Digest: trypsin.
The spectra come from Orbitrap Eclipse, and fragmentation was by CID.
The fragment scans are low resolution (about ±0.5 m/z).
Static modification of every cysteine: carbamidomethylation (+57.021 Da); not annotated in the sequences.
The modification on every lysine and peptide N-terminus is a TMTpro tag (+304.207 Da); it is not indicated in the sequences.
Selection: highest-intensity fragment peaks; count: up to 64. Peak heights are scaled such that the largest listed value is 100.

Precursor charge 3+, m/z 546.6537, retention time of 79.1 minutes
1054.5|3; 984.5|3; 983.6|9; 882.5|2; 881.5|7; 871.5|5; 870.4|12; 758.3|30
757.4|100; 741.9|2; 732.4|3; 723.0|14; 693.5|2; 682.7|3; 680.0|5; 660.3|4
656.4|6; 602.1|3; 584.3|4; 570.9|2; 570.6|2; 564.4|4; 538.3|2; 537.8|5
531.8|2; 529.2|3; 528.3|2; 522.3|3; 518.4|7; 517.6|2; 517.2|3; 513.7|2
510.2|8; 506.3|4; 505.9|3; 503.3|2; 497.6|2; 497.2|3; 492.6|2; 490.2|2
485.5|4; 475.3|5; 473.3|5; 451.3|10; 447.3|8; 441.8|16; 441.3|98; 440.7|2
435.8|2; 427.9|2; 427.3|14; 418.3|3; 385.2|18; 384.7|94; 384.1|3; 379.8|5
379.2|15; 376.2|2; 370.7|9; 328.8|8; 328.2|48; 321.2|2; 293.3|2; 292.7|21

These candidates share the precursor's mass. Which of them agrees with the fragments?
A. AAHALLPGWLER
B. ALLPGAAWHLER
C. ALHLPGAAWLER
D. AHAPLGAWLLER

Choose A, AAHALLPGWLER. Ion matches (b and y): 20 for A, 7 for B, 6 for C and 7 for D.

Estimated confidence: 0.99
Fragment matches: 292.7 = b3++, 328.2 = b4++, 376.2 = b1, 379.2 = y6++, 384.7 = b5++, 435.8 = y7++, 441.3 = b6++, 447.3 = b2, 518.4 = b8++, 584.3 = b3, 660.3 = y5, 732.4 = b11++, 757.4 = y6, 758.3 = y6 isotope, 870.4 = y7, 871.5 = y7 isotope, 881.5 = b6, 882.5 = b6 isotope, 983.6 = y8, 984.5 = y8 isotope, 1054.5 = y9